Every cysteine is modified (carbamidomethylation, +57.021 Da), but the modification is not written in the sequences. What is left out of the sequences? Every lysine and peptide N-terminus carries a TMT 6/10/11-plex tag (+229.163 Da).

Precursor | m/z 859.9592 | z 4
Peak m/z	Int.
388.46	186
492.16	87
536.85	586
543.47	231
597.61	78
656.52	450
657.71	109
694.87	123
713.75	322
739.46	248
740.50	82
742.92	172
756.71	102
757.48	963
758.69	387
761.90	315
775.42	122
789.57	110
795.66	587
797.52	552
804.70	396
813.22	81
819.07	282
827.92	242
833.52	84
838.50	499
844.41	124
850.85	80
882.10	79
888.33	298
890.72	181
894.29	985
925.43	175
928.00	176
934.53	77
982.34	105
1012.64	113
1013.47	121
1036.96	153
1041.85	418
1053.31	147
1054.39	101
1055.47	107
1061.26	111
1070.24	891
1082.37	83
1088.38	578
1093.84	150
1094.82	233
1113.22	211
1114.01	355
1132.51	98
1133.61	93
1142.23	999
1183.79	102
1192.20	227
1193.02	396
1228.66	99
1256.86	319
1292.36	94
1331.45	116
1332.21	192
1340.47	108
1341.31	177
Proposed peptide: VTLLTPAGATGSGGGTSGDSSKGEDKQDR
Match confidence: 99%
Runners-up: n/a
Mods: only the fixed ones
Precursor mass error: +0.8 ppm
Matched intensity: 64%
Bonds covered: 14 of 28
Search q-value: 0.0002
Organism: Homo sapiens
Neutral mass: 3435.808 Da
Interpreted peaks: 388.46 = y4 2+, 543.47 = b3, 656.52 = b4, 657.71 = b4 isotope, 694.87 = y16 3+, 713.75 = y17 3+, 739.46 = b5-H2O, 740.50 = b5-H2O isotope, 742.92 = y18 3+, 757.48 = b5, 761.90 = y19 3+, 775.42 = y4, 795.66 = y20 3+, 804.70 = y10 2+, 838.50 = y22 3+, 890.72 = y5 or y12 2+, 894.29 = y24 3+, 928.00 = y25 3+, 1013.47 = y15 2+, 1041.85 = y16 2+, 1061.26 = y17-H2O 2+, 1070.24 = y17 2+, 1088.38 = b28 3+, 1114.01 = y18 2+, 1142.23 = y19 2+, 1183.79 = a11 or y20-H2O 2+, 1193.02 = y20 2+, 1256.86 = y22 2+, 1292.36 = y23 2+

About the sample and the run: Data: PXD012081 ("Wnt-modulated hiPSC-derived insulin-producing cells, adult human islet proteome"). The sample derives from Homo sapiens. Experimental condition: run type: fraction series; material: hiPSC-derived pancreatic endocrine cells and adult pancreatic islets (mixed in TMT pool); extract: basic pH reversed-phase peptide fraction. Peptides were generated by digestion with trypsin. Fragmentation was carried out by CID, with Orbitrap Fusion as the instrument. MS2 resolution: low (0.5 m/z tolerance).